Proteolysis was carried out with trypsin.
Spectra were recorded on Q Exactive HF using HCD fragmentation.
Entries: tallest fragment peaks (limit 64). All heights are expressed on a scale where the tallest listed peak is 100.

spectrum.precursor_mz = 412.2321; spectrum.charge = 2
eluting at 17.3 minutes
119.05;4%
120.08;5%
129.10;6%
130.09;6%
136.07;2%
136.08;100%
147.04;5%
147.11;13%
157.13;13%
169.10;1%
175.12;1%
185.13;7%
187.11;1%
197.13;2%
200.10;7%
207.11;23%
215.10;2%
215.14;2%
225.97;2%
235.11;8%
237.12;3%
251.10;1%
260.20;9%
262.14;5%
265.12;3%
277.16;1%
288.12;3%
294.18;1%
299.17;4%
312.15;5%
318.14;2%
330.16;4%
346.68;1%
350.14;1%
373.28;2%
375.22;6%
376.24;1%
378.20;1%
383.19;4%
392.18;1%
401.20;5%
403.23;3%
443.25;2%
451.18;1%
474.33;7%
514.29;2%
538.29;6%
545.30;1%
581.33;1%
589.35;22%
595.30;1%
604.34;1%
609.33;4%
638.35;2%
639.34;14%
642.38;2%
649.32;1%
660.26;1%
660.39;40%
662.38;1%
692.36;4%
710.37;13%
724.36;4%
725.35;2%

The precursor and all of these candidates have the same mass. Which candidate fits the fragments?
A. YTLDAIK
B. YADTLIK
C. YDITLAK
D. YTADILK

B, peptide YADTLIK.

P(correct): 98%
Peak annotations:
- y1, 147.11
- y2, 260.20
- y3, 373.28
- y4, 474.33
- y5, 589.35
- y6, 660.39
- b2, 235.11
- b3, 350.14
- b4, 451.18
- y1-18, 129.10
- y1-17, 130.09
- y6-18, 642.38
- a2, 207.11
- prec-18^2+, 403.23
- int TL-18, 197.13
- int TL, 215.14
- int ADT, 288.12
- int DTL-18, 312.15
- int DTL, 330.16
- int ADTL, 401.20
- Y immonium, 136.08